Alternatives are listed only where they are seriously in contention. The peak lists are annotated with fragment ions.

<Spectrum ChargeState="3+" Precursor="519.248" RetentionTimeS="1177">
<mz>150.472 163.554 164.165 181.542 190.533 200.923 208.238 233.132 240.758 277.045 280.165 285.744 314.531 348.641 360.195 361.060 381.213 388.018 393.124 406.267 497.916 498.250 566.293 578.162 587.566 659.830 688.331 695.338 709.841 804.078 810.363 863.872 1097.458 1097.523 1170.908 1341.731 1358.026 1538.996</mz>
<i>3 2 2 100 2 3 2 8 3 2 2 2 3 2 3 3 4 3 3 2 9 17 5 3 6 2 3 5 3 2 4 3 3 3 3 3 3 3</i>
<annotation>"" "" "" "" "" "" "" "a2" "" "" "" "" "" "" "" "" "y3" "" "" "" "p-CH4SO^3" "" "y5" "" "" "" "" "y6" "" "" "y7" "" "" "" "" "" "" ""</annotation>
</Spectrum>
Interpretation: M[+15.9949]LEKDIDENAYAK, 0.85
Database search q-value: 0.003
From protein: 26S proteasome non-ATPase regulatory subunit 2 (PSMD2, Q13200)
Species: Homo sapiens

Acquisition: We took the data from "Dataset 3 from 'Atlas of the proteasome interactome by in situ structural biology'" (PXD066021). Origin (species): Homo sapiens. Experimental condition: strain: HCT116; material: cells; genotype: RPN11 biotin-TEV tagged knock-in; treatment: in situ SDA UV crosslinking. The peptides result from digestion with trypsin. Instrument for these spectra: Orbitrap Eclipse.